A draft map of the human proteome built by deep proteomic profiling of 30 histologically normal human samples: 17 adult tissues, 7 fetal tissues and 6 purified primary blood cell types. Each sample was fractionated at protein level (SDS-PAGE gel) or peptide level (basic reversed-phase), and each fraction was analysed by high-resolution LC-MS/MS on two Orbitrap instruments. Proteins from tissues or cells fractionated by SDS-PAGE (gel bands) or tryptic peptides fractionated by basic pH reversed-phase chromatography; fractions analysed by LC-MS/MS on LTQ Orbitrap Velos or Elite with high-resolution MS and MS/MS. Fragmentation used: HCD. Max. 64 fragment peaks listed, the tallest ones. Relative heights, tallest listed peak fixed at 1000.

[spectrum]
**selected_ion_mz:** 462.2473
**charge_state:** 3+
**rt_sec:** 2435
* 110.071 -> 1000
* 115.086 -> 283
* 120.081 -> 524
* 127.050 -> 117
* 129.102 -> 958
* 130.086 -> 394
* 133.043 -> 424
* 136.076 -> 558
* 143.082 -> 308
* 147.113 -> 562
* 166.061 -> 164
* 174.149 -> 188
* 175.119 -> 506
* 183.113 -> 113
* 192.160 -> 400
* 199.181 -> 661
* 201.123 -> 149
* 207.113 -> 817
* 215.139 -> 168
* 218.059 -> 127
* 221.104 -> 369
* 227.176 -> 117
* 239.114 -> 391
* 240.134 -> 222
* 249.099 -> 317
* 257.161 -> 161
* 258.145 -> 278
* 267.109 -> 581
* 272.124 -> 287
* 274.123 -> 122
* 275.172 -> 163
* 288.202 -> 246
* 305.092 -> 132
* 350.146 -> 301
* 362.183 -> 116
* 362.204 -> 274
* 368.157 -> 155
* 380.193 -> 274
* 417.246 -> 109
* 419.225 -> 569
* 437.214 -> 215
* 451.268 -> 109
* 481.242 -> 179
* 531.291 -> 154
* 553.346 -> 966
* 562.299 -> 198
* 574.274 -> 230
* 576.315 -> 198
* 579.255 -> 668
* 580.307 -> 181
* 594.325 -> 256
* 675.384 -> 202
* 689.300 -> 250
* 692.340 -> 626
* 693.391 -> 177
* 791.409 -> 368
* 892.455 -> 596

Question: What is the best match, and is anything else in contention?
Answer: ILEHTVLC(+57.02)GSQK
P(correct): 99%
Alternative assignments: none

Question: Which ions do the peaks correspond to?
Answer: immonium H 110.071, y(1)-18 129.102, y(1)-17 130.086, immonium C(cam) 133.043, y(1) 147.113, a(2) 199.181, b(2) 227.176, y(2)-18 257.161, y(2)-17 258.145, y(2) 275.172, int C(+57.02)GS 305.092, int EHT-18 350.146, int LEH-18 362.183, y(3) 362.204, int EHT 368.157, int LEH 380.193, y(4) 419.225, int HTVL 451.268, int LEHT 481.242, b(5)-18 576.315, y(5) 579.255, b(5) 594.325, b(6)-18 675.384, y(6) 692.340, b(6) 693.391, y(7) 791.409, y(8) 892.455

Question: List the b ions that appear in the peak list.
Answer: b2, b5 and b6.

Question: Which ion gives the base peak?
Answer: You are looking at immonium H at m/z 110.071, which corresponds to the immonium ion of histidine.